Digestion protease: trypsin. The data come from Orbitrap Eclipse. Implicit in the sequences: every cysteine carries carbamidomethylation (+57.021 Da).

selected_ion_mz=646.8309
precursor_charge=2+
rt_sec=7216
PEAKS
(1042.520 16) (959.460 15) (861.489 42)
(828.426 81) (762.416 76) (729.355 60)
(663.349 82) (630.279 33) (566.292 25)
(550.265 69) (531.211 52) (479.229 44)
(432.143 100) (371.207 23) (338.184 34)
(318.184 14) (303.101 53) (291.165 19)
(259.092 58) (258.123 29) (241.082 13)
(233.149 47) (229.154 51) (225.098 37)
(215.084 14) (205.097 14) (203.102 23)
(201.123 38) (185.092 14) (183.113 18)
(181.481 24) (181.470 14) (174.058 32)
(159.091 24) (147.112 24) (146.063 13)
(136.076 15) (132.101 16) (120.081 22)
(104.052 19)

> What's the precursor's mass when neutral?
In daltons, 1291.647, from (m/z − 1.00728) × 2.

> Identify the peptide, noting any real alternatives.
SHLLDYVMTTL, probability 0.99

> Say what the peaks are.
132.101 = y1 | 233.149 = y2 | 225.098 = b2 | 338.184 = b3 | 566.292 = b5 | 729.355 = b6 | 828.426 = b7 | 959.460 = b8 | 104.052 = immonium M | 136.076 = immonium Y